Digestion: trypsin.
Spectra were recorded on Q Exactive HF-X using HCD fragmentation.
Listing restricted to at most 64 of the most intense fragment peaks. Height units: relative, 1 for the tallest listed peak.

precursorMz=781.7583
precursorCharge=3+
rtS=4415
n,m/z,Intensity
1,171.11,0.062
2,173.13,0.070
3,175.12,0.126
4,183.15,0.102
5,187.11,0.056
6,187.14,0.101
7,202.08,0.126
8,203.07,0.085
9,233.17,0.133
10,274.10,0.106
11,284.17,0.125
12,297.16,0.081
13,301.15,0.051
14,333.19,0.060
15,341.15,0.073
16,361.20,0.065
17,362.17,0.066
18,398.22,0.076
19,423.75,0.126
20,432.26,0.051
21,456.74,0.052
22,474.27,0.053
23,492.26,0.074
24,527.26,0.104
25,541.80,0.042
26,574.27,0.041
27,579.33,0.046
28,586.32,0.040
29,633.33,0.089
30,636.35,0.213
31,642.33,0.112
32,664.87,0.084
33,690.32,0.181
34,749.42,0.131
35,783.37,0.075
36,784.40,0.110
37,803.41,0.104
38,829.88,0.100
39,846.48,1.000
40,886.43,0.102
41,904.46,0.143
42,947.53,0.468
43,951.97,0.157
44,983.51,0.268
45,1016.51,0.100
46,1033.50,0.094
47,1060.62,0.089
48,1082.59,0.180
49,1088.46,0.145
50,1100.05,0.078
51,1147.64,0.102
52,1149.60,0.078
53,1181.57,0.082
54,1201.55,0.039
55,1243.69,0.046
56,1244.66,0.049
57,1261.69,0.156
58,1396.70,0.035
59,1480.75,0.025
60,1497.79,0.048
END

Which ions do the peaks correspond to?
y1 +R 175.12; y3 +TG 333.19; y4 +V 432.26; y5 +F 579.33; y6 +G 636.35; y8 +PL 846.48; y8++ 423.75; y9 +T 947.53; y9++ 474.27; y10 +L 1060.62; y11 +S 1147.64; y12 +N 1261.69; b9++ 456.74; b10 +A 983.51; b10++ 492.26; b11 +V 1082.59; b11++ 541.80; b13++ +NS 642.33; b15 +LT 1497.79; y12-H2O 1243.69; y12-NH3 1244.66; b13-H2O++ 633.33; b15-NH3 1480.75; internal AV 171.11; internal NS 202.08; internal ATQ 301.15

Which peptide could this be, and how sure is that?
KPGSLEATQAVNSLTPLGFVTGR
Confidence: firm, 99%
Likely co-fragmented peptide: FLHENQLTHTDLKPENILFVNSEFETLYNEHK (5+, m/z 780.79): y2 284.17; b3 398.22; y4 527.26; y5 690.32; y6 803.41; y7 904.46; y8 1033.50